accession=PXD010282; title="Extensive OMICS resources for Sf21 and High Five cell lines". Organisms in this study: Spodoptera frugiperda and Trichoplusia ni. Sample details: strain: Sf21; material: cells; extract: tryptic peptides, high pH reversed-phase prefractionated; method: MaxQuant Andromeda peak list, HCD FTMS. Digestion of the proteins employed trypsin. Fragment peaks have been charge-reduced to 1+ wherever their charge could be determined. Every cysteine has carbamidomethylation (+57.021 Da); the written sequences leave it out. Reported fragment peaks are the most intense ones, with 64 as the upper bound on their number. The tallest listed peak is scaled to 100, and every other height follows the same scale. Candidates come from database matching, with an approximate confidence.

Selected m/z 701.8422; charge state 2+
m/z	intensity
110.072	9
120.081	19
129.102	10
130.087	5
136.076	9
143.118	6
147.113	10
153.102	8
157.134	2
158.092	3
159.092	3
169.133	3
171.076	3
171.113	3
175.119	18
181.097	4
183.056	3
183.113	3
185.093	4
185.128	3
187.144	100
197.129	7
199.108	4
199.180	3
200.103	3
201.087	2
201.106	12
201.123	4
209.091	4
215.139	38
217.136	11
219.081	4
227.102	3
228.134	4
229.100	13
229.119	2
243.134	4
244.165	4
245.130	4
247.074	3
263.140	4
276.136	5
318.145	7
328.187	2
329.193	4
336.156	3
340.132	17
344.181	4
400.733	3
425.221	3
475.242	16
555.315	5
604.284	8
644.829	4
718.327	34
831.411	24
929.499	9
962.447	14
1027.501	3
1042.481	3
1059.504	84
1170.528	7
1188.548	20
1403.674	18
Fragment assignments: 175.119 y1, 475.242 y4, 604.284 y5, 718.327 y6, 831.411 y7, 962.447 y8, 1059.504 y9, 1188.548 y10, 215.139 b2, 344.181 b3, 1042.481 b10, 158.092 y1-NH3, 1170.528 y10-H2O, 197.129 b2-H2O, 187.144 a2, 199.108 internal-EP-CO, 201.106 internal-PM-CO, 209.091 internal-EP-H2O, 217.136 internal-MI-CO, 227.102 internal-EP, 228.134 internal-IN, 229.100 internal-PM, 243.134 internal-IE, 245.130 internal-MI, 159.092 immonium W
ID: TIEPMINEGGWR (0.99)
Modified residues: none
Calculated monoisotopic mass: 1401.6711 Da
Precursor mass error: -0.9 ppm
Share of listed intensity explained: 68%
Bonds covered: 9 of 11
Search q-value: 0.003
Observed mass: 1401.670 Da
Order not shown by the fragments: T1-I2